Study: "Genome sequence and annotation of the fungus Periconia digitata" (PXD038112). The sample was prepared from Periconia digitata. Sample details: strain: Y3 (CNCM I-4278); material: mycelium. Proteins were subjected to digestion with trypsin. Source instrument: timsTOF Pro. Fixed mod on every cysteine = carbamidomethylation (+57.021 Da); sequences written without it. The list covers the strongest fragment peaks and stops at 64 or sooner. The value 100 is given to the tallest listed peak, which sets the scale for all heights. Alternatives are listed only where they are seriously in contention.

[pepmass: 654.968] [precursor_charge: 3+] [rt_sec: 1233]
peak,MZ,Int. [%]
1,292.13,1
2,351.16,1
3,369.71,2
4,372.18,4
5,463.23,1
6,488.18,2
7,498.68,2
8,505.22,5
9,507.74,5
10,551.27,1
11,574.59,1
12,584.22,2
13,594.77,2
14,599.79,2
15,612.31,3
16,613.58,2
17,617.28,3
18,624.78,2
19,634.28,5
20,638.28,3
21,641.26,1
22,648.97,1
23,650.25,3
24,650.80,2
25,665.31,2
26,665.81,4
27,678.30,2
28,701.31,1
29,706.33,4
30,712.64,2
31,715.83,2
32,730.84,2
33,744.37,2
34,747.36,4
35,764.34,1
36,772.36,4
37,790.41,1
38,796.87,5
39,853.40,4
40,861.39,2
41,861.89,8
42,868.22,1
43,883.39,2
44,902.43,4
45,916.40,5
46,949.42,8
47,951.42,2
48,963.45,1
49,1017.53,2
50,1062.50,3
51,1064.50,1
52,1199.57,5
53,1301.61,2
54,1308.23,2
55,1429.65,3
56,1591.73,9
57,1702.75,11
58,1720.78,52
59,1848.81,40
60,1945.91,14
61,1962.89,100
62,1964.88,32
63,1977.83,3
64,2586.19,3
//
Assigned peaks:
- 634.28: y5
- 747.36: y6 +L
- 949.42: y8 +SD
- 1062.50: y9 +I
- 1199.57: y10 +H
- 650.80: y11^2 +T
- 1591.73: y13 +YQ
- 1720.78: y14 +E
- 617.28: y15^3 +E
- 372.18: b3 +IEE
- 764.34: b6 +YQT
- 507.74: b8^2 +HI
- 551.27: b9^2 +S
- 665.31: b11^2 +DL
- 706.33: y12-17^2
- 1702.75: y14-18
- 916.40: y15-18^2
- 883.39: b7-18
- 648.97: precursor-18^3
- 1962.89: precursor
Ranking:
1. IEEYQTHISDLEESNR (very strong)
Modified residues: none | Formula: C82H127N23O33 | Calculated monoisotopic mass: 1961.8967 Da | Explained intensity: 55% | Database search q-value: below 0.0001 | Protein: GRIP domain-containing protein (PDIGIT_LOCUS11855, A0A9W4XV08) | Species: Periconia digitata | Precursor neutral mass: 1961.882 Da